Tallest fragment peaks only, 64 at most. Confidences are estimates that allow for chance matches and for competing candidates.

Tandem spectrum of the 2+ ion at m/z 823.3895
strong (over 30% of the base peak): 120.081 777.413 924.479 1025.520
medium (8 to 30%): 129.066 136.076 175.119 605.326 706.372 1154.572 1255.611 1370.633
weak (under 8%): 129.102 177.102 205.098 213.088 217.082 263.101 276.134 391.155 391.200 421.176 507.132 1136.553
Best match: AGFDTETFATTLSER (0.99)
Theoretical neutral mass: 1644.7631 Da; Error: +0.8 ppm; Explained intensity: 93%; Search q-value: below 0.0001; Order taken from the database: A1-G2, T11-L12, S13-E14
Marked peaks: Imm-F 120.08, b2 129.07, y1 175.12, int. GF-CO 177.10, int. GF 205.10, int. DT 217.08, int. FD 263.10, b3 276.13, b4 391.16, y3 391.20, y5 605.33, y6 706.37, y7 777.41, y8 924.48, y9 1025.52, y10-H2O 1136.55, y10 1154.57, y11 1255.61, y12 1370.63

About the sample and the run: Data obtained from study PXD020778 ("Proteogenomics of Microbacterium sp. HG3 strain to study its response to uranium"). The sample was taken from Microbacterium sp. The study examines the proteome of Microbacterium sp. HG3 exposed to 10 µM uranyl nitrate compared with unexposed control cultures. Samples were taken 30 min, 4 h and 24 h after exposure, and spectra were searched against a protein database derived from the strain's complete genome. The sample: strain: HG3. Digestion: trypsin. The instrument in this experiment was Q Exactive HF.